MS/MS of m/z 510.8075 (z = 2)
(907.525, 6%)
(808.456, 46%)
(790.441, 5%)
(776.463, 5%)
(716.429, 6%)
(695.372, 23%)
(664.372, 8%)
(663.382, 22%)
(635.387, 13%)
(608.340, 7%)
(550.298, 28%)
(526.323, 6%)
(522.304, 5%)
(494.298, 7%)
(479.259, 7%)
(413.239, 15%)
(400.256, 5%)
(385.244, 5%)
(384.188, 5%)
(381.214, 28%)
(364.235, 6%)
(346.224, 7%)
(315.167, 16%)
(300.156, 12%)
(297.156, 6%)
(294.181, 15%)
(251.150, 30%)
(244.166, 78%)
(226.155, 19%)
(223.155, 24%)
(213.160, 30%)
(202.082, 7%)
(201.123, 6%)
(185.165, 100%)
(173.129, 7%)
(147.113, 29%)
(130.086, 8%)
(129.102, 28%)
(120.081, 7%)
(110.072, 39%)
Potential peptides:
1. LVLSNISFK (secure)
Mods: none | Formula: C48H81N11O13 | Calculated mass: 1019.6015 Da | Matched intensity: 53% | Backbone bonds with an ion: 8 of 8 | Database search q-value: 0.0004 | Neutral mass: 1019.600 Da | Order not fixed by the main ion series: none
Fragment matches: 120.081 = F immonium, 129.102 = y1-18, 130.086 = y1-17, 147.113 = y1, 173.129 = int LS-28, 185.165 = a2, 201.123 = int LS, 202.082 = int SN, 213.160 = b2, 294.181 = y2, 297.156 = int LSN-18, 315.167 = int LSN, 381.214 = y3, 494.298 = y4, 608.340 = y5, 695.372 = y6, 790.441 = y7-18, 808.456 = y7, 907.525 = y8

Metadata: The study's record names Spodoptera frugiperda and Trichoplusia ni. Protein digestion was performed with trypsin. Peaks come from MaxQuant's processed lists, in which most multiply charged fragments are given as 1+.